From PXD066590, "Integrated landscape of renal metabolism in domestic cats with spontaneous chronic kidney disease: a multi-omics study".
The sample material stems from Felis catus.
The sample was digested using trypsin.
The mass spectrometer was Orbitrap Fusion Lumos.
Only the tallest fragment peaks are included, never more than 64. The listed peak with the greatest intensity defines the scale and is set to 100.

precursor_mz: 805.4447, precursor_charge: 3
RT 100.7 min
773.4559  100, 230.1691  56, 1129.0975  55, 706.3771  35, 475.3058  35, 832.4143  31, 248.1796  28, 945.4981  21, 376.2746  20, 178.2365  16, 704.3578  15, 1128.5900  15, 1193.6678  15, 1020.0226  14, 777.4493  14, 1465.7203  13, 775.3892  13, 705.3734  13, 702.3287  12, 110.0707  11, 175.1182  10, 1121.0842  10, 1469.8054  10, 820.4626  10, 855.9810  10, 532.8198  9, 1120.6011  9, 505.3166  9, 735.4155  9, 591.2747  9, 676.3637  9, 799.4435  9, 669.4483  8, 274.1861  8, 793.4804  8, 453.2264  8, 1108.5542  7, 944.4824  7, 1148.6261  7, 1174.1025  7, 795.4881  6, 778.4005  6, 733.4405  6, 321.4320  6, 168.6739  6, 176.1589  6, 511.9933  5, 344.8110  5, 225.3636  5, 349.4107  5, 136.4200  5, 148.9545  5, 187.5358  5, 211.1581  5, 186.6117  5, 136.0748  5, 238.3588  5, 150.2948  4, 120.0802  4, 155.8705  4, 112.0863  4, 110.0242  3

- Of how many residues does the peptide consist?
  16 residues.

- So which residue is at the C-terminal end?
  The residue is lysine (K).

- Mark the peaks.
  * 376.27 = y1 +K[+229.1629]
* 505.32 = y2 +E
* 475.31 = y4++ +SK[+229.1629]
* 532.82 = y5++ +D
* 1193.67 = y6 +E
* 1469.81 = y8 +YL
* 735.42 = y8++
* 820.46 = y10++ +GI
* 855.98 = y11++ +A
* 591.27 = b4
* 704.36 = b5 +L
* 775.39 = b6 +A
* 832.41 = b7 +G
* 945.50 = b8 +I
* 1108.55 = b9 +Y
* 1465.72 = b12 +LED
* 1020.02 = b15++ +SK[+229.1629]E
* 676.36 = a5
* 799.44 = precursor-H2O+++
* 136.07 = Y immonium
* 230.17 = cleaved tag

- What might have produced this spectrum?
  #1 [+229.1629]-GSGC[+57.0215]LAGIYLEDSK[+229.1629]EK[+229.1629]	0.99

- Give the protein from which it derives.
  Plectin (PYGM, A0ABI7VTX6), residues 3739 to 3754.

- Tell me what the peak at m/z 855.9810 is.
  The peak at m/z 855.9810 is y11++: the last 11 residues (AGIYLEDSKEK), charge 2+.

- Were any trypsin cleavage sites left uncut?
  1, on the C-terminal side of K14.